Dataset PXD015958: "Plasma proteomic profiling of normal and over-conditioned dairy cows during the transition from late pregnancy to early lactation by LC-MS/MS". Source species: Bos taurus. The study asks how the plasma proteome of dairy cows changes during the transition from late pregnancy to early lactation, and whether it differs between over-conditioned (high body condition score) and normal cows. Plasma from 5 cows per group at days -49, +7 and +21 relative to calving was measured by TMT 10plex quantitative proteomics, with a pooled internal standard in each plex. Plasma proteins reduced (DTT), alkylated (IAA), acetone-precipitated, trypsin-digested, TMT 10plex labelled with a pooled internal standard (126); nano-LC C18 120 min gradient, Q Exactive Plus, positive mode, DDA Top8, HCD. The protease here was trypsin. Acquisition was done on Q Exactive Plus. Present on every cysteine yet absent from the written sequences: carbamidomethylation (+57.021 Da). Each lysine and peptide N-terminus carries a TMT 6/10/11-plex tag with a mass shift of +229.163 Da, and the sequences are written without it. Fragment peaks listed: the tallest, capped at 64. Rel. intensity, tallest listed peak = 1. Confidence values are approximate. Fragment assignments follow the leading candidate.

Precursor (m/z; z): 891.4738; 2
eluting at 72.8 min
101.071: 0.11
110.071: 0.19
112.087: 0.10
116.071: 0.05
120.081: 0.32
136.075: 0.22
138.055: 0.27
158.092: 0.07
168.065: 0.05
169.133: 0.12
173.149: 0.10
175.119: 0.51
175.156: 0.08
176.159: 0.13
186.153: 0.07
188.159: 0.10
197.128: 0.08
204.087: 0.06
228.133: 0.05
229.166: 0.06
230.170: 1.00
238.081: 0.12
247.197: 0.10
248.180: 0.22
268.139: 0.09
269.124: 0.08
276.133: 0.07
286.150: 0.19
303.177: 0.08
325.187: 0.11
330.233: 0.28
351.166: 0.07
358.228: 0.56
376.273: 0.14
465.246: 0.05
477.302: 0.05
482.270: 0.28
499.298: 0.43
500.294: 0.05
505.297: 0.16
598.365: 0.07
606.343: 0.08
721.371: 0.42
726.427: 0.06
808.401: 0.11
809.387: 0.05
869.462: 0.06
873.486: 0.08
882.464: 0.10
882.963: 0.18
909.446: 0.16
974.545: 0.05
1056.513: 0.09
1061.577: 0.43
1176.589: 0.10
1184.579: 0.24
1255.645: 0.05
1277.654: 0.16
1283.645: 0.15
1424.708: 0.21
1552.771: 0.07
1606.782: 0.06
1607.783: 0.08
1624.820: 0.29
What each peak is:
101.07  immonium Q
112.09  immonium R-17
120.08  immonium F
158.09  y1-17
169.13  internal VP-28
175.12  y1
197.13  internal VP
228.13  internal QV
230.17  whole tag
276.13  internal FQ
286.15  y2-17
303.18  y2
325.19  internal QVP
330.23  a1
358.23  b1
477.30  a2
482.27  y4-17
499.30  y4
505.30  b2
598.37  y5
606.34  b3
721.37  b4
726.43  y6
808.40  b5
873.49  y7
882.46  prec-18^2
882.96  prec-17^2
909.45  b6
974.55  y8
1056.51  b7
1061.58  y9
1176.59  y10
1184.58  b8
1255.65  a9
1277.65  y11
1283.65  b9
1424.71  y12
Plausible peptides: {"QFTDSTFQVPVQR": "confident"}
Modifications: only the fixed ones
Chemical formula: C77[13C]4H125N20[15N]O24
Monoisotopic mass: 1780.9311 Da
Mass error: +1.1 ppm
Matched intensity: 71%
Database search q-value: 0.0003
Protein match: ferroxidase (CP, A0AAA9T0U0)
Protein positions: 776-788
Species: Bos taurus
Residues the ladder does not order: P10-V11